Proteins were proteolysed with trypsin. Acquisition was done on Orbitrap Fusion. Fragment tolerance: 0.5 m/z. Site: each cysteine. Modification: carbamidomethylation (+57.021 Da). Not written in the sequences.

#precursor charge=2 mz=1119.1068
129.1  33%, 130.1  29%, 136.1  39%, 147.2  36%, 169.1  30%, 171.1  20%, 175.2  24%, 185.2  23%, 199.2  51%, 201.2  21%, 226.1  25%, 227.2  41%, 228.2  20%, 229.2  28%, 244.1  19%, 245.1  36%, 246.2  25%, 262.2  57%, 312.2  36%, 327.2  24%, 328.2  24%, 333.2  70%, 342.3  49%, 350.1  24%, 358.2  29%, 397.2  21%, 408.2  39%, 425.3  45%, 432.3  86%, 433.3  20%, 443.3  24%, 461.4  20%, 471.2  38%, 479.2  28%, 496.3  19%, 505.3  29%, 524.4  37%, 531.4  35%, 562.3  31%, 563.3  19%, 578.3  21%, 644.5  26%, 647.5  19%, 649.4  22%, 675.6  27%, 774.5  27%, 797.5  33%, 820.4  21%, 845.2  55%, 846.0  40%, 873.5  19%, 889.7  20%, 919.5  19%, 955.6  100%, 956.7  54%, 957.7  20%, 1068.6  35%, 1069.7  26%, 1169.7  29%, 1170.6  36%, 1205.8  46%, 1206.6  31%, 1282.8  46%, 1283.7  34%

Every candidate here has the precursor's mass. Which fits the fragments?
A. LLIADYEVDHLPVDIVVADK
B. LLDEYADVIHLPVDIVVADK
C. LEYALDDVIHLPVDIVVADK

B, i.e. LLDEYADVIHLPVDIVVADK. b and y ions matched: 14 for A, 17 for B and 14 for C.

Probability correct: 99%
Explained peaks:
y1-H2O	129.1
Imm-Y	136.1
y1	147.2
a2	199.2
b2	227.2
y2-H2O	244.1
y2	262.2
y3	333.2
b3	342.3
y4	432.3
y4 iso1	433.3
a4	443.3
b4	471.2
y5	531.4
y6	644.5
b14++	797.5
b7	820.4
b8	919.5
y9	955.6
y9 iso1	956.7
y10	1068.6
y10 iso1	1069.7
b10	1169.7
y11	1205.8
y11 iso1	1206.6
b11	1282.8
b11 iso1	1283.7